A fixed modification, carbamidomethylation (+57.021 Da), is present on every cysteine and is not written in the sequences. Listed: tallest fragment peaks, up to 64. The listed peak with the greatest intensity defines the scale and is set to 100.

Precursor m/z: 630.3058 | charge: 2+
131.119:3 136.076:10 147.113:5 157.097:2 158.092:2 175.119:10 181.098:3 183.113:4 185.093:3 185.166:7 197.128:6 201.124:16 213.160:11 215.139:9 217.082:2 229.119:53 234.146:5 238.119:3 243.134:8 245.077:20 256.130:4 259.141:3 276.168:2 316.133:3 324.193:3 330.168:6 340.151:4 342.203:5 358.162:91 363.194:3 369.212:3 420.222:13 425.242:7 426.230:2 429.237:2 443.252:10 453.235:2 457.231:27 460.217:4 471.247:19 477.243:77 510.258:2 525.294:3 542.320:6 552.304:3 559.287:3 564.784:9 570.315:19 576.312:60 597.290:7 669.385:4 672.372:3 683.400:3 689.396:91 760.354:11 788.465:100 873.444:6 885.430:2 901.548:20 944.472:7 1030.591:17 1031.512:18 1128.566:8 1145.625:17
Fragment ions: y1 +K = 147.113, y2 +S = 234.146, y3 +E = 363.194, y4 +F = 510.258, y5 +S = 597.290, y6 +Y = 760.354, y7 +L = 873.444, y8 +A = 944.472, y9 +S = 1031.512, y10 +P = 1128.566, y10++ = 564.784, b3 +MPS = 316.133, Imm-Y = 136.076
Peptide: MPSALYSFESK - fairly confident
Modified residues: none
Precursor error: +5.3 ppm
Stretches of unproven order: none
Apparently also in the isolation window: IDEIVLVGGSTR/2 at m/z 629.86, with y1 = 175.119, b2 = 229.119, y2 = 276.168, b3 = 358.162, y4 = 420.222, b4 = 471.247, y5 = 477.243, b5 = 570.315, y6 = 576.312, b6 = 683.400, y7 = 689.396, y8 = 788.465, y9 = 901.548, y10 = 1030.591, y11 = 1145.625

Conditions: The sample: organism: Plasmodium falciparum; strain: NF54; extract: streptavidin pull-down of biotinylated proteins; method: nanoLC-MS/MS Orbitrap Exploris 480 DDA positive mode. The protease used was trypsin. Fragmentation by HCD.